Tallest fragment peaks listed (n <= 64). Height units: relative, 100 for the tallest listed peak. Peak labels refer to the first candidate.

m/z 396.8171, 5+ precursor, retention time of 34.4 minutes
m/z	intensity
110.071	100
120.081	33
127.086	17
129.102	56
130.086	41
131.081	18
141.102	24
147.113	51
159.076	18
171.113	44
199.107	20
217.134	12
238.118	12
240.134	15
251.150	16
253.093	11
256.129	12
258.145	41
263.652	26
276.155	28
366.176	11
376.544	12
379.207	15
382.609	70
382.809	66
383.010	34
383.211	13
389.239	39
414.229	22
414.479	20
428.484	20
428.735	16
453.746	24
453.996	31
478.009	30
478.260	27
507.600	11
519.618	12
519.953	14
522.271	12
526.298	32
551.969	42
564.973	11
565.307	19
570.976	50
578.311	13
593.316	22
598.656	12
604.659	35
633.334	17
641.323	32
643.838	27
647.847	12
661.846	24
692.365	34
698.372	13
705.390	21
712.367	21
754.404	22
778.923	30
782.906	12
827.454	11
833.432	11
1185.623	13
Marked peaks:
110.071,immonium H
382.609,y16⁵⁺
382.809,y16⁵⁺ 13C
129.102,y1-H2O
147.113,y1
570.976,y14³⁺
171.113,internal PT-CO
551.969,y13³⁺
130.086,y1-NH3
258.145,y2-H2O
389.239,y3
604.659,y15³⁺
383.010,y16⁵⁺ 13C2
120.081,immonium F
526.298,y4
641.323,y5
778.923,y12²⁺
276.155,y2
263.652,y4²⁺
141.102,a2
754.404,y6
705.390,y11²⁺
199.107,internal PT
159.076,internal TG
131.081,internal TG-CO
251.150,internal HL
519.953,y12³⁺ 13C
383.211,y16⁵⁺ 13C3
519.618,y12³⁺
238.118,internal PTG-H2O
256.129,internal PTG
366.176,internal LDH
253.093,internal DH
827.454,y13²⁺
Candidate: APTGPFKREELLDHLEK
Match probability: 0.99
Close rivals: -
PTMs: none
Theoretical neutral mass: 1979.0476 Da
Precursor error: +0.8 ppm
Bonds covered: 12 of 16
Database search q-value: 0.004
Protein match: Tropomodulin-1 (TMOD1, P28289)
Residues: 57-73
Neutral mass: 1979.049 Da

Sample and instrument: Source species: Homo sapiens. The sample: material: right atrium biopsy; clinical group: mitral valve regurgitation; fraction: 12. Proteolysis was carried out with trypsin. The measurements used Q Exactive as the mass spectrometer and HCD for fragmentation.